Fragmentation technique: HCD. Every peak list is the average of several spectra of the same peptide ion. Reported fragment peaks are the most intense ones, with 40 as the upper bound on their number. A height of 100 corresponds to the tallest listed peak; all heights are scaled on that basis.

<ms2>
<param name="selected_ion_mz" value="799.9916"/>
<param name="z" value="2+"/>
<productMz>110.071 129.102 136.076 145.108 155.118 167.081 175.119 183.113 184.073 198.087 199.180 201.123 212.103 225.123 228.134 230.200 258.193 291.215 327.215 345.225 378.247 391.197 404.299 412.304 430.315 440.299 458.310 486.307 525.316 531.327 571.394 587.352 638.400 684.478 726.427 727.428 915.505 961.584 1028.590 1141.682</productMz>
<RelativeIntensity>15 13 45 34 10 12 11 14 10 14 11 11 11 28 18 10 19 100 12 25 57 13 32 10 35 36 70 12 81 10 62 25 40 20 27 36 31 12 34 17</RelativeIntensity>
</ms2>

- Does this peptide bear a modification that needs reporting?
  Yes, it bears an iTRAQ 4-plex tag on the N-terminus and an iTRAQ 4-plex tag on K11.

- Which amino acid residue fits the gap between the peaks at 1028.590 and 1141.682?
  The gap equals 113.092 and corresponds to leucine or isoleucine (L/I), which has a residue mass of 113.084.

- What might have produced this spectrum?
  (itraq4)-ISIILNYIFSK(itraq4)
Conf.: 99%
Other contenders: n/a

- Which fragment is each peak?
  136.08	Y immonium
145.11	cleaved tag
183.11	internal SI-H2O
201.12	internal SI
228.13	internal LN
230.20	a1
258.19	b1
291.22	y1
327.22	b2-H2O
345.23	b2
378.25	y2
391.20	internal LNY
430.32	a3
440.30	b3-H2O
458.31	b3
525.32	y3
571.39	b4
638.40	y4
684.48	b5
915.51	y6
961.58	b7
1028.59	y7
1141.68	y8

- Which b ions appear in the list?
  b1, b2, b3, b4, b5 and b7.

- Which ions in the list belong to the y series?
  y1, y2, y3, y4, y6, y7 and y8.

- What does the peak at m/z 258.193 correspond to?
  Ion b1 is the peak at m/z 258.193: the first residue (I), charge 1+.